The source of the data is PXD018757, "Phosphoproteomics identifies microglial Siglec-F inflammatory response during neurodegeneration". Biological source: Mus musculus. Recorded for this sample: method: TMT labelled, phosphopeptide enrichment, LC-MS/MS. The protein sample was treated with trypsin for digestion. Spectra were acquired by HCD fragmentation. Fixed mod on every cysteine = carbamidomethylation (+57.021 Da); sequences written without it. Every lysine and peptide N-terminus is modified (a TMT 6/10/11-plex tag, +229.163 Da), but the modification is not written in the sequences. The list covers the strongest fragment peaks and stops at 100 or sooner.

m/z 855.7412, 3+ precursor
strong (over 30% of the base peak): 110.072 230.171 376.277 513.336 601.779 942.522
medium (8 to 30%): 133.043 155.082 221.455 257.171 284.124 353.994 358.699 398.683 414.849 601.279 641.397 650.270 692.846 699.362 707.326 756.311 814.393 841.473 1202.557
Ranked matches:
  QRS[Phospho]DVCEDGPGLTAEQHK - 0.90
PTMs: phosphorylation on S3; Mass error: -3.1 ppm; Intensity explained: 67%; Protein: tRNA N(3)-cytidine methyltransferase METTL2 (Mettl2, Q8BMK1); Organism: Mus musculus; Order not fixed by the main ion series: Q1-D4, V5-D8, G9-L12, A14-E15
Labelled peaks: {"376.277": "y1", "513.336": "y2", "257.171": "y2²⁺", "641.397": "y3", "841.473": "y5", "942.522": "y6", "398.683": "b4²⁺", "650.270": "b8²⁺", "601.279": "b8-H3PO4²⁺", "155.082": "int GP", "110.072": "imm(H)", "133.043": "imm(C(cam))", "230.171": "tag ion"}